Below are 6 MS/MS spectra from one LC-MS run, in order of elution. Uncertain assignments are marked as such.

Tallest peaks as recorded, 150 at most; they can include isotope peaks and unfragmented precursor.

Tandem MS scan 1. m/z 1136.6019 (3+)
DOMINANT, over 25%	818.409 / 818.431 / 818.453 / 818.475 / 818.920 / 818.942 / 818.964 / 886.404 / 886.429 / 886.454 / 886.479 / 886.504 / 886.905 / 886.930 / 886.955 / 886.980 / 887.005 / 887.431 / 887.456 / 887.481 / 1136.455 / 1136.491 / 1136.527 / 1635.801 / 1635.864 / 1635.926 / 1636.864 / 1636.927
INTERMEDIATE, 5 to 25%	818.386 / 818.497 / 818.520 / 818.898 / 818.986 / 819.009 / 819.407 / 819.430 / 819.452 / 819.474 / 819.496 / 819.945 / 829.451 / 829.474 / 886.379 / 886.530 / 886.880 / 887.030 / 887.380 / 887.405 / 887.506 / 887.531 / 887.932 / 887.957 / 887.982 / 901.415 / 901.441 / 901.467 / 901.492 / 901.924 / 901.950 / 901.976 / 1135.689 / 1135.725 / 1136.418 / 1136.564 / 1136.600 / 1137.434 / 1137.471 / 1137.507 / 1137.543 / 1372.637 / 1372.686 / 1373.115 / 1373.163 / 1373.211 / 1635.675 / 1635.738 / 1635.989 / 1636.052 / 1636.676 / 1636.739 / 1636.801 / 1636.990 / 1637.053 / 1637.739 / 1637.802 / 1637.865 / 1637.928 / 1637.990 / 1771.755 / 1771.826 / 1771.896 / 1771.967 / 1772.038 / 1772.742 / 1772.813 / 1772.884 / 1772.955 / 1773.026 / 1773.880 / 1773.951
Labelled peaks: 818.409 y14²⁺; 829.451 y7; 886.479 b16²⁺; 1635.801 y14; 1771.967 b16
Peptide: VHQSLQ[Deamidated]EVLGARPEILLC[Carbamidomethyl]PLHGELDLNAQR at M+1 0.15; else VHQ[Deamidated]SLQEVLGARPEILLC[Carbamidomethyl]PLHGELDLNAQR at M+1 0.15

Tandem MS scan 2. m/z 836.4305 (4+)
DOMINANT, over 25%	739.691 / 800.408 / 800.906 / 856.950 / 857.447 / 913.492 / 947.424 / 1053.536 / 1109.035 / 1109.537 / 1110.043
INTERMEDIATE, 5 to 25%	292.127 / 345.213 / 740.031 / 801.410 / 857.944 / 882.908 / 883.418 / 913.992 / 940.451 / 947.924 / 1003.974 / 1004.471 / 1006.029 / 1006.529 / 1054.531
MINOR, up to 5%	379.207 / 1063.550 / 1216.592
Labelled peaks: 345.213 y3; 800.408 y15²⁺; 800.906 y15²⁺ M+1; 801.410 y15²⁺ M+2; 856.950 y16²⁺; 857.447 y16²⁺ M+1; 857.944 y16²⁺ M+2; 913.492 y17²⁺; 913.992 y17²⁺ M+1; 940.451 b8; 1006.029 y19²⁺; 1006.529 y19²⁺ M+1; 1053.536 b9; 1054.531 b9 M+1; 1216.592 b10
Peptide: LFIEHGQDIYNGQIIGLNSRDNDLGVNPTK at M+2 0.45; else LFVEHGQEIYNGQIIGLNSRDNDLGVNPTK at M+2 0.40; else LFVEHGQEIYN[Deamidated]GQIIGLNSRDNDLGVNPTK at M+1 0.05

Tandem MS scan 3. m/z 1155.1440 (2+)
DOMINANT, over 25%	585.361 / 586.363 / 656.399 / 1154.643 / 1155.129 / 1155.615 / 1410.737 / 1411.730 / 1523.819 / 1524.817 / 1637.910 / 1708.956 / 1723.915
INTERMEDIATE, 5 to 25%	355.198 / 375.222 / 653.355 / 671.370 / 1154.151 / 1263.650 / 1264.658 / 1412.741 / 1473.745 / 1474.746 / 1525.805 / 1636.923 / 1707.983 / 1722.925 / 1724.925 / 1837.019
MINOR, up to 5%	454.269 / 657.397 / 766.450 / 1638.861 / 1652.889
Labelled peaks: 355.198 b4-H2O; 375.222 y3; 454.269 b5-H2O; 585.361 y5; 586.363 y5 M+1; 653.355 b7-H2O; 656.399 y6; 657.397 y6 M+1; 671.370 b7; 766.450 b8-H2O; 1263.650 y11; 1264.658 y11 M+1; 1410.737 y12; 1411.730 y12 M+1; 1412.741 y12 M+2; 1523.819 y13; 1524.817 y13 M+1; 1636.923 y14; 1722.925 b16; 1723.915 b16 M+1; 1724.925 b16 M+2
Peptide: LSATVQALLFENNHLAPIVEK at M+2 0.90
Molecular formula: C105H171N27O31
Matched intensity: 61%

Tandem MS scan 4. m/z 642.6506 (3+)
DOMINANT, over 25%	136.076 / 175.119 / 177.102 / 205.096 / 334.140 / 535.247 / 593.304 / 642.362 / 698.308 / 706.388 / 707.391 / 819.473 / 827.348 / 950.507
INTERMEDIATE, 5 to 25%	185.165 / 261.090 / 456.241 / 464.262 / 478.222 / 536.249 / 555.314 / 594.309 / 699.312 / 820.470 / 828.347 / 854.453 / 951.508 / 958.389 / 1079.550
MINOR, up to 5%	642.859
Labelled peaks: 136.076 imm. Y; 175.119 y1; 185.165 a2; 261.090 ME internal; 456.241 b4; 478.222 y4; 535.247 y5; 536.249 y5 M+1; 555.314 b5; 698.308 y6; 699.312 y6 M+1; 827.348 y7; 828.347 y7 M+1; 854.453 b8; 950.507 b9-NH3; 951.508 b9-NH3 M+1; 958.389 y8
Peptide: LVQDVLADLMEYGTSDR at M+1 0.99
Molecular formula: C82H133N21O30S
Matched intensity: 49%

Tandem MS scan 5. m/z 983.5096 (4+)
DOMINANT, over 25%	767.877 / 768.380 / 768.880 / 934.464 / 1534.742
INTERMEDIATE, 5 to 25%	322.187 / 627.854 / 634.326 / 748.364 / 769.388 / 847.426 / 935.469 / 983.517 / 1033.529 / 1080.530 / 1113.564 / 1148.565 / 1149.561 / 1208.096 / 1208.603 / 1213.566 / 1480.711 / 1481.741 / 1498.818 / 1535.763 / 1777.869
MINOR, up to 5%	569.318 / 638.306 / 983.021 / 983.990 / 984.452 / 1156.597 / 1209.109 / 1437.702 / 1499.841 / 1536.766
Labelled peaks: 569.318 b11-H2O²⁺; 627.854 b12²⁺; 634.326 y6; 748.364 y7; 847.426 y8; 934.464 y9; 935.469 y9 M+1; 1033.529 y10; 1148.565 y11; 1149.561 y11 M+1; 1208.096 y24²⁺; 1208.603 y24²⁺ M+1; 1209.109 y24²⁺ M+2; 1480.711 y14; 1777.869 y17
Peptide: ANKLQDTALSLVM[Oxidation]LPLDGPGTPTVFNADVSVNPASTMK at M+2 0.85
Molecular formula: C171H282N44O57S2
Matched intensity: 34%

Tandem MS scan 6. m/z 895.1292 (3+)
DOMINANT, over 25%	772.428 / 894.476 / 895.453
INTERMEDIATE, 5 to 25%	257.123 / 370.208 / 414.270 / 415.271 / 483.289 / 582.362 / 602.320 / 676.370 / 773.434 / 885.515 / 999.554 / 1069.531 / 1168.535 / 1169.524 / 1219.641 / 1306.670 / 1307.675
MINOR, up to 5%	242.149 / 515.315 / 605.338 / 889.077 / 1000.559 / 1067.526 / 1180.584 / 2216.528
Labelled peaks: 242.149 QL internal; 257.123 b3; 370.208 b4; 483.289 b5; 582.362 b6; 602.320 y5; 772.428 y7; 773.434 y7 M+1; 885.515 y8; 999.554 y9; 1000.559 y9 M+1; 1219.641 y11; 1306.670 y12; 1307.675 y12 M+1
Peptide: GAQLLVC[Carbamidomethyl]PEM[Oxidation]FLSGYNIGLAQVER at M+2 0.90
Molecular formula: C118H189N31O36S2
Matched intensity: 41%

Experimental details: The sample was prepared from Pseudomonas putida KT2440. Conditions of this sample: strain: PaW85 (KT2440 isogenic); material: whole cells; genotype: wild type; medium: M9 glucose + casamino acids; time: mid-log phase. Proteolysis was carried out with trypsin. Instrument = LTQ Orbitrap XL.